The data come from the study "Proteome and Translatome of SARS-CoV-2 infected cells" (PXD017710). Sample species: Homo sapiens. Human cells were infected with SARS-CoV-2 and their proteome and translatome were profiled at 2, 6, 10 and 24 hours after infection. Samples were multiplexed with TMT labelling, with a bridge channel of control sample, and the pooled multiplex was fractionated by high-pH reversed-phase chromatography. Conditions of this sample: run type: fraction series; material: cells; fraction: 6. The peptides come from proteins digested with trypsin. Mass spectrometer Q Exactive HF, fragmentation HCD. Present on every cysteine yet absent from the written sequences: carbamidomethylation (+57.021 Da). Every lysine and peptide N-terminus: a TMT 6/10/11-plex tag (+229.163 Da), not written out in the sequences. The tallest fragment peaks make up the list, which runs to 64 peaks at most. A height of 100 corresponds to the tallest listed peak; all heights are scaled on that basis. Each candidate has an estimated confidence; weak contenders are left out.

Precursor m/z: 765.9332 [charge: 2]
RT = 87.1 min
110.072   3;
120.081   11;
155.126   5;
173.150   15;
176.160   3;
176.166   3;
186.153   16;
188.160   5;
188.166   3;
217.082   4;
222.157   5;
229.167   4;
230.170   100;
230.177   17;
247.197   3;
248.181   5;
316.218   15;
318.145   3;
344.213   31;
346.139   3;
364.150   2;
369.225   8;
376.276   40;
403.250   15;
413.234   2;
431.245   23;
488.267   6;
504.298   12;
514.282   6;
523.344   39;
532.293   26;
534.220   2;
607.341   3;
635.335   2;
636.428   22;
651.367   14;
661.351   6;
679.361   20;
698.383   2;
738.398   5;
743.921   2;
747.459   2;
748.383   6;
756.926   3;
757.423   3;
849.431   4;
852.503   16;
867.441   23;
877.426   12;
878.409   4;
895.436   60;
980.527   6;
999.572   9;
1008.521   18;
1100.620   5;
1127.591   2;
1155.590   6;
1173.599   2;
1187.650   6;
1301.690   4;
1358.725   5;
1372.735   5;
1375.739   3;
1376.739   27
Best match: NSTFSEIFK
Confidence: 99%
Next best: none close
Modifications: only the fixed ones
Elemental formula: C65[13C]8H113N13[15N]2O20
Error: +1.5 ppm
Intensity explained: 77%
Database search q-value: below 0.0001
Source protein: Transketolase (TKT, P29401)
Protein's organism: Homo sapiens
Precursor neutral mass: 1529.852 Da
Labelled peaks: {"immonium F": 120.081, "internal SE": 217.082, "intact tag": 230.170, "a1": 316.218, "b1": 344.213, "internal FSE-18": 346.139, "internal FSE": 364.150, "y1": 376.276, "a2": 403.250, "b2-18": 413.234, "b2": 431.245, "a3": 504.298, "b3-18": 514.282, "y2": 523.344, "b3": 532.293, "y3": 636.428, "a4": 651.367, "b4-18": 661.351, "b4": 679.361, "y4-18": 747.459, "b5-18": 748.383, "precursor-18(2+)": 756.926, "precursor-17(2+)": 757.423, "y5": 852.503, "a6": 867.441, "b6-18": 877.426, "b6-17": 878.409, "b6": 895.436, "a7": 980.527, "y6": 999.572, "b7": 1008.521, "y7": 1100.620, "a8": 1127.591, "b8": 1155.590, "y8": 1187.650}